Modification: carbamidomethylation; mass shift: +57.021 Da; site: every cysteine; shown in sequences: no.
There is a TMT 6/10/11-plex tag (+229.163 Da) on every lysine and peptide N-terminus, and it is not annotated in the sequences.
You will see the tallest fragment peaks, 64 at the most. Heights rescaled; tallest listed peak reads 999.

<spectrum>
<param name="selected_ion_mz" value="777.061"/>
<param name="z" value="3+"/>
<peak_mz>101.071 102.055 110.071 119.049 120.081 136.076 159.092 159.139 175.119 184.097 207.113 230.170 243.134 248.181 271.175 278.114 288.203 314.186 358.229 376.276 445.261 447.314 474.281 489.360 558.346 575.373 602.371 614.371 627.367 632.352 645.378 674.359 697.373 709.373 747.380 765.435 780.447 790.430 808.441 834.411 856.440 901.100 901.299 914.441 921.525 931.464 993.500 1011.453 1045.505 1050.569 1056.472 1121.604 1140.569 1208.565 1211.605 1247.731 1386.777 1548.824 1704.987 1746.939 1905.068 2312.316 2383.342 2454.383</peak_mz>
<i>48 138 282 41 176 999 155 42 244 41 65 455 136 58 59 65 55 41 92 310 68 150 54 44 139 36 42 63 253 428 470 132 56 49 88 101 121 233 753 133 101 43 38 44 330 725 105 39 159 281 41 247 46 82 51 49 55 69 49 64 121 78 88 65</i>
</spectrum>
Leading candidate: QSLSYLEAYNPSDGTWLR (firm, 99%)
Theoretical neutral mass: 2328.1589 Da; Explained intensity: 71%; Backbone bonds with an ion: 16 of 17; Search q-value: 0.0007; Species: Homo sapiens; Observed mass: 2328.161 Da
Annotation: 136.076 is imm(Y), 808.441 is b5, 931.464 is y8, 645.378 is b4, 230.170 is intact tag, 632.352 is y5, 921.525 is b6, 1050.569 is b7, 627.367 is b4-H2O, 1121.604 is b8, 175.119 is y1, 790.430 is b5-H2O, 1045.505 is y9, 159.092 is imm(W), 558.346 is b3, 102.055 is imm(E), 243.134 is int(LE), 834.411 is y7, 780.447 is a5, 358.229 is b1, 747.380 is y6, 1208.565 is y10, 445.261 is b2, 278.114 is int(YN), 271.175 is y2-NH3, 288.203 is y2, 474.281 is y3, 101.071 is imm(Q), 914.441 is y8-NH3

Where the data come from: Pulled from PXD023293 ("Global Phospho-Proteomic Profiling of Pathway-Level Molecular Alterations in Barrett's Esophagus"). The sample comes from Homo sapiens. Sample details: material: esophageal biopsy; multiplexed: Barrett's esophagus, paired adjacent normal and non-Barrett's control biopsies. Digested with trypsin. The mass spectrometer used for acquisition was Q Exactive HF-X. Fragments with a clear isotope pattern were recalculated as singly charged ions.